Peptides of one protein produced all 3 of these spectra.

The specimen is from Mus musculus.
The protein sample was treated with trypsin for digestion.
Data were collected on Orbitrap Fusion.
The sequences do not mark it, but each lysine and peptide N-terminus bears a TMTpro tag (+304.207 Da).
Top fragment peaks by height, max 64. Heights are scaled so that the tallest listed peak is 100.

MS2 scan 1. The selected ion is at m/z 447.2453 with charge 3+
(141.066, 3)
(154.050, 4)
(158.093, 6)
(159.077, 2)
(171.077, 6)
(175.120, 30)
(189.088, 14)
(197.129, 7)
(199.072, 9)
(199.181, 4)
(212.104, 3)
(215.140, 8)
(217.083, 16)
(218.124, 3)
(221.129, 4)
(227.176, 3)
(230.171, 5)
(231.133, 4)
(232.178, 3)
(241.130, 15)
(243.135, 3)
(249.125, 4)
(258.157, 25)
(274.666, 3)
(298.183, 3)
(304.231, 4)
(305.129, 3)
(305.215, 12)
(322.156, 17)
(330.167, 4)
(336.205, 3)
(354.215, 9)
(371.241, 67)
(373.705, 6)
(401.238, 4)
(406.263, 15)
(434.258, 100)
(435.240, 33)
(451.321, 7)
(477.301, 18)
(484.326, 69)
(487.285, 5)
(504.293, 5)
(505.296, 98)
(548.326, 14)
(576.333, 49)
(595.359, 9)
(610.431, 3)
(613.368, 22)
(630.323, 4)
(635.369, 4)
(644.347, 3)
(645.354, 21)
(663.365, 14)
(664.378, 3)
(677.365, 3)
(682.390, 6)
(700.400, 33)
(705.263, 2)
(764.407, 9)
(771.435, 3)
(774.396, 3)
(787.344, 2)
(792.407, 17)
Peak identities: 141.066 [internal AS-H2O] | 158.093 [y1-NH3] | 159.077 [internal AS] | 175.120 [y1] | 189.088 [internal SE-CO] | 199.072 [internal SE-H2O] | 199.181 [internal LL-CO] | 215.140 [internal EL-CO] | 217.083 [internal SE] | 218.124 [y3(2+)] | 227.176 [internal LL] | 243.135 [internal EL] | 258.157 [y2-CH4SO] | 274.666 [y4(2+)] | 305.129 [y2-NH3] | 305.215 [tag ion] | 322.156 [y2] | 330.167 [internal SEL] | 371.241 [y3-CH4SO] | 406.263 [a1] | 434.258 [b1] | 435.240 [y3] | 477.301 [a2] | 484.326 [y4-CH4SO] | 487.285 [b2-H2O] | 505.296 [b2] | 548.326 [y4] | 576.333 [b3] | 613.368 [y5-CH4SO] | 635.369 [a4] | 645.354 [b4-H2O] | 663.365 [b4] | 677.365 [y5] | 700.400 [y6-CH4SO] | 764.407 [y6] | 771.435 [y7-CH4SO] | 774.396 [b5-H2O] | 792.407 [b5]
Proposed peptide: EAASELLM[+15.9949]R
Confidence: very high
Close rivals: n/a

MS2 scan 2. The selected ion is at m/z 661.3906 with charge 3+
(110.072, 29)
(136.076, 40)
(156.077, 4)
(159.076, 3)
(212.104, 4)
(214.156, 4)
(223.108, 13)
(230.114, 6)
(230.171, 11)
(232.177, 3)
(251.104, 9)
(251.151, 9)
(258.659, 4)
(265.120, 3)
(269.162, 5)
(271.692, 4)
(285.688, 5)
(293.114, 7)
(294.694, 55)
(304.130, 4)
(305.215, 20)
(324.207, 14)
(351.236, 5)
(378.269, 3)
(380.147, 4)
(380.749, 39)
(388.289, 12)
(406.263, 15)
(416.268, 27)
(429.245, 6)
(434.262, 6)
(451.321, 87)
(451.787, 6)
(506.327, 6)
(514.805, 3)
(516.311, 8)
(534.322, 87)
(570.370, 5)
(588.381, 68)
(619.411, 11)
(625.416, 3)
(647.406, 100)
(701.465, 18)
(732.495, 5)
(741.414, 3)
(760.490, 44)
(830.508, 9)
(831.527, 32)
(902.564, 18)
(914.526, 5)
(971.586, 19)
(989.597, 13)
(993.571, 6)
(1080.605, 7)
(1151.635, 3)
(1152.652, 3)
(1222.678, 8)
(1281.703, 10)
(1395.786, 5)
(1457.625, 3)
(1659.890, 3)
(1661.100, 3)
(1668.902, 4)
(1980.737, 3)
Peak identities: 110.072 [imm H] | 136.076 [imm Y] | 159.076 [internal AS] | 212.104 [internal AAS-H2O] | 223.108 [internal SY-CO] | 230.114 [internal AAS] | 251.104 [internal SY] | 251.151 [internal LH] | 265.120 [internal YE-CO] | 293.114 [internal YE] | 294.694 [y2(2+)] | 305.215 [tag ion] | 351.236 [y3(2+)] | 378.269 [a1] | 380.147 [internal SYE] | 406.263 [b1] | 451.321 [y1] | 506.327 [a2] | 516.311 [b2-H2O] | 534.322 [b2] | 570.370 [y2-H2O] | 588.381 [y2] | 619.411 [a3] | 647.406 [b3] | 701.465 [y3] | 732.495 [a4] | 760.490 [b4] | 830.508 [y4] | 831.527 [b5] | 902.564 [b6] | 971.586 [b7-H2O] | 989.597 [b7] | 993.571 [y5] | 1080.605 [y6] | 1151.635 [y7] | 1152.652 [b8] | 1222.678 [y8] | 1281.703 [b9]
Proposed peptide: TQILAASYELHK
Confidence: very high
Close rivals: n/a

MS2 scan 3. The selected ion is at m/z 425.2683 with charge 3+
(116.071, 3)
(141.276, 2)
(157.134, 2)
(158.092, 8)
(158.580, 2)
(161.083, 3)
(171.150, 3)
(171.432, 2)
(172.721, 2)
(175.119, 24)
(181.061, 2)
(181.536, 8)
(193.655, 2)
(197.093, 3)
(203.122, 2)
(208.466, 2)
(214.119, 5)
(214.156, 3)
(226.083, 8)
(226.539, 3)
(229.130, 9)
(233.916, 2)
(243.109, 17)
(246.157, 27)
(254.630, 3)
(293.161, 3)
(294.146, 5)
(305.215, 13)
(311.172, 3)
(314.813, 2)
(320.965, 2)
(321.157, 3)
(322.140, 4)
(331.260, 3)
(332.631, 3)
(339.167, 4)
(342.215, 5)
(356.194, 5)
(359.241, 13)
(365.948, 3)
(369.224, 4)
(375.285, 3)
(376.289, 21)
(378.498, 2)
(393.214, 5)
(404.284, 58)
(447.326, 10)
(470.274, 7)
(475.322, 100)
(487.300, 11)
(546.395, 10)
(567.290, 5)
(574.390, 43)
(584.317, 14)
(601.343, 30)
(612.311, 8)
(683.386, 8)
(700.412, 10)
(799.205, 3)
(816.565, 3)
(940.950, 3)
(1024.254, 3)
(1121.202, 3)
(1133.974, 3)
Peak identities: 158.092 [y1-NH3] | 175.119 [y1] | 214.119 [internal VN] | 229.130 [y2-NH3] | 243.109 [internal NQ] | 246.157 [y2] | 305.215 [tag ion] | 342.215 [y3-NH3] | 356.194 [internal NQI] | 359.241 [y3] | 376.289 [a1] | 404.284 [b1] | 447.326 [a2] | 470.274 [y4-NH3] | 475.322 [b2] | 487.300 [y4] | 546.395 [a3] | 574.390 [b3] | 584.317 [y5-NH3] | 601.343 [y5] | 683.386 [y6-NH3] | 700.412 [y6]
Proposed peptide: VAVVNQIAR
Confidence: very high
Close rivals: n/a

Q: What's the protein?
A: Spectrin beta chain, non-erythrocytic 1 (Sptbn1, Q62261).